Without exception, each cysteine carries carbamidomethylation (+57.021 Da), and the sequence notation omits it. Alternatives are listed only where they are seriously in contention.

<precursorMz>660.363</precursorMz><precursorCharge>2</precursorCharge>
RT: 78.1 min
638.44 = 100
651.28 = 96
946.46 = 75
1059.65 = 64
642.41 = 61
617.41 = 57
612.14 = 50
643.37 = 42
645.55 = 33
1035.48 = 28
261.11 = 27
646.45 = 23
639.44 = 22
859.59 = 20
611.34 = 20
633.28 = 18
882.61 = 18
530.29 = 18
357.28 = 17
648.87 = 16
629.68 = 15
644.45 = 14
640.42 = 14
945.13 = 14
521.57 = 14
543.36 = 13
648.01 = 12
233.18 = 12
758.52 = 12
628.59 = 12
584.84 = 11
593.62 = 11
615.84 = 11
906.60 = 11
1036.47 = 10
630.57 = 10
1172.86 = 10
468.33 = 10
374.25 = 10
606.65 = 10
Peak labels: 357.28 = y3, 543.36 = y5, 758.52 = y7, 859.59 = y8, 946.46 = y9, 1059.65 = y10, 530.29 = y10^2, 1172.86 = y11, 261.11 = b2, 374.25 = b3, 468.33 = y4-H2O, 233.18 = a2, 651.28 = p-H2O^2
Best match: FLISTNTGEPLK
Confidence: very high, 99%
Modified residues: none
Explained intensity: 37%
Bond coverage: 7 of 11
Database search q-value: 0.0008
Protein's organism: Bacillus subtilis
Order not fixed by the main ion series: N6-T7, G8-E9, P10-K12

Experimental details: The sample comes from Bacillus subtilis subsp. subtilis str. 168. Proteins were digested with trypsin. How were the ions fragmented? By CID. Low-resolution MS/MS; allow 0.5 m/z on fragment masses.